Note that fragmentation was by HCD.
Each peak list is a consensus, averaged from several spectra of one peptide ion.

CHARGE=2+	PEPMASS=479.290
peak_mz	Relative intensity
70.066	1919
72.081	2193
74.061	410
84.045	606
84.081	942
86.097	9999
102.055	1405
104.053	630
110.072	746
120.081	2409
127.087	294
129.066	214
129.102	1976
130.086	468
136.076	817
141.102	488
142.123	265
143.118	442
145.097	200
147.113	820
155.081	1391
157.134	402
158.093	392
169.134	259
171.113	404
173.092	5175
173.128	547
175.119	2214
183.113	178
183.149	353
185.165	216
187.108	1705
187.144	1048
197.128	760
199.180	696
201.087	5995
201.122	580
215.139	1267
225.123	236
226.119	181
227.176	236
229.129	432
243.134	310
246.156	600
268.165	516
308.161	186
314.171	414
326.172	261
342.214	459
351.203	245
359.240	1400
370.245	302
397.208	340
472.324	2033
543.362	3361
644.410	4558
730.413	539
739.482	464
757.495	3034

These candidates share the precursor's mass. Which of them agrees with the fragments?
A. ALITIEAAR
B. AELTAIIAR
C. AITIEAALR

Result: B, AELTAIIAR. Count of matched b and y ions: 2 for A, 9 for B and 2 for C.

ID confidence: almost certain, 99%
Fragment matches: 175.12 is y1; 246.16 is y2; 359.24 is y3; 472.32 is y4; 543.36 is y5; 644.41 is y6; 757.50 is y7; 201.09 is b2; 314.17 is b3; 158.09 is y1-NH3; 229.13 is y2-NH3; 342.21 is y3-NH3; 739.48 is y7-H2O; 370.25 is y7-H2O(2+); 397.21 is b4-H2O; 173.09 is a2; 187.14 is int LT-CO; 197.13 is int LT-H2O; 199.18 is int II-CO; 215.14 is int LT; 225.12 is int EL-H2O; 227.18 is int II; 243.13 is int EL; 74.06 is immonium T; 84.05 is immonium E-H2O; 86.10 is immonium L/I; 102.06 is immonium E